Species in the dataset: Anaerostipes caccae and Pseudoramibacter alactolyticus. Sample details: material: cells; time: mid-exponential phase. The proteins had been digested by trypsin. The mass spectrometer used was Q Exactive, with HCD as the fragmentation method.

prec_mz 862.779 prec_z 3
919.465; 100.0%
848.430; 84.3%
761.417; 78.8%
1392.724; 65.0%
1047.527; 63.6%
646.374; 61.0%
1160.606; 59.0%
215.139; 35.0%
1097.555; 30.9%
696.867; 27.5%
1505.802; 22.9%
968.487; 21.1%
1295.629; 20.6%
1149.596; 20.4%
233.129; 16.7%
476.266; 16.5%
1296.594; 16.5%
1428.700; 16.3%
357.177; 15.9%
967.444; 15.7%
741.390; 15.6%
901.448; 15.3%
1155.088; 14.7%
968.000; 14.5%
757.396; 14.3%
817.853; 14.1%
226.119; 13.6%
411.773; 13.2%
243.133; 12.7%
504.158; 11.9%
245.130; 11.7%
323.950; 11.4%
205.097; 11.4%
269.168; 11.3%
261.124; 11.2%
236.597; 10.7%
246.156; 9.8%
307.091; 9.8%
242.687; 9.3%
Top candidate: IENVEGVENIESIIQASDGIMVAR (high)
Calculated monoisotopic mass: 2585.3007 Da
Matched intensity: 57%
Protein match: Pyruvate kinase (pyk, B0M9Z8)
Taxon: Anaerostipes caccae
Measured neutral mass: 2585.315 Da
Fragment matches:
a(2)	215.139
b(2)	243.133
int(IM)	245.130
y(2)	246.156
b(3)	357.177
y(4)	476.266
y(6)	646.374
b(7)	741.390
y(8)	848.430
y(9)-H2O	901.448
y(9)	919.465
b(9)-NH3	967.444
y(10)	1047.527
b(10)	1097.555
y(11)	1160.606
b(12)-H2O	1295.629
b(12)-NH3	1296.594